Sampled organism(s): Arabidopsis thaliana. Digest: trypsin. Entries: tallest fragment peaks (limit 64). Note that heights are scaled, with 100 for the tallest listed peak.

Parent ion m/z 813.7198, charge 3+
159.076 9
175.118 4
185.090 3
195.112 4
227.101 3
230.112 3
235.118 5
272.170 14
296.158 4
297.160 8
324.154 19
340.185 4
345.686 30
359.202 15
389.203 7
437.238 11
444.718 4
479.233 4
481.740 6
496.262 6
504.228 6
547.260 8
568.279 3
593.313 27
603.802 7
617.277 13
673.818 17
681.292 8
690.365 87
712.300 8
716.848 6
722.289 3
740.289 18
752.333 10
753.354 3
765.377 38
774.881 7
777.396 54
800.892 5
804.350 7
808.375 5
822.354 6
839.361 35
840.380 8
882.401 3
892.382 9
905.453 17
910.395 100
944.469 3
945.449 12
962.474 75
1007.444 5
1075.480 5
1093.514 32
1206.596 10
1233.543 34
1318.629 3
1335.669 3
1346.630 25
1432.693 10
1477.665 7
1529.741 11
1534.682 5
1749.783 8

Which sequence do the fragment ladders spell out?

A neutral mass of 2438.138 Da follows from the precursor at m/z 813.7198 with charge 3+.

Starting from water plus a proton (19.018), the y series reads from the C-terminus:
y1 175.118: +156.100 = R
y2 272.170: +97.052 = P
y3 359.202: +87.032 = S
y4 496.262: +137.060 = H
y5 593.313: +97.051 = P
y6 690.365: +97.052 = P
y7 777.396: +87.031 = S
y8 905.453: +128.057 = Q
y9 962.474: +57.021 = G
y10 1093.514: +131.040 = M
y11 1206.596: +113.082 = L/I
y13 1432.693: +226.097 = tentatively E + P, order unknown
y14 1529.741: +97.048 = P
From the final y ion to the whole peptide (MH+): 909.40 = a gap, left open

From a start of one proton (1.007), the b ions read from the N-terminal end:
b2 159.076: +158.069 = tentatively A + S, or G + T, order unknown
b3 230.112: +71.036 = A
b? 740.289: +510.177 = a gap, left open
b? 839.361: +99.072 = V
b? 910.395: +71.034 = A
b? 1007.444: +97.049 = P
b? 1233.543: +226.099 = tentatively E + P, order unknown
b? 1346.630: +113.087 = L/I
b? 1477.665: +131.035 = M
b? 1534.682: +57.017 = G
b? 1749.783: +215.101 = tentatively N + T, or Q + S, order unknown

So far the sequence reads {158.069}A{510.177}VAP{226.099}LMGQSPPHSPR, with masses in place of the unread parts. L is written for L/I.

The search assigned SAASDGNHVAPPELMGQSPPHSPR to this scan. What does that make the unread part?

158.069 = SA (calculated 158.069)
510.177 = SDGNH (calculated 510.182)
226.099 = PE (calculated 226.095)
Whole peptide: calculated 2438.140 Da, measured 2438.138.

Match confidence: 99%
Annotated peaks:
159.076 → b2
175.118 → y1
185.090 → internal SP
195.112 → internal PP
227.101 → internal PE
230.112 → b3
235.118 → internal PH
272.170 → y2
297.160 → y5²⁺
324.154 → internal PPE
340.185 → internal PEL
345.686 → y6²⁺
359.202 → y3
389.203 → y7²⁺
437.238 → internal PPEL
444.718 → y8-NH3²⁺
479.233 → y4-NH3
481.740 → y9²⁺
496.262 → y4
504.228 → b11²⁺
547.260 → y10²⁺
568.279 → internal PPELM
593.313 → y5
603.802 → y11²⁺
617.277 → b13²⁺
673.818 → b14²⁺
690.365 → y6
712.300 → a8
716.848 → y13²⁺
722.289 → b8-H2O
740.289 → b8
765.377 → y14²⁺
777.396 → y7
800.892 → y15²⁺
839.361 → b9
882.401 → a10
892.382 → b10-H2O
905.453 → y8
910.395 → b10
944.469 → y9-H2O
945.449 → y9-NH3
962.474 → y9
1007.444 → b11
1075.480 → b22-H2O²⁺
1093.514 → y10
1206.596 → y11
1233.543 → b13
1318.629 → a14
1346.630 → b14
1432.693 → y13
1477.665 → b15
1529.741 → y14
1534.682 → b16
1749.783 → b18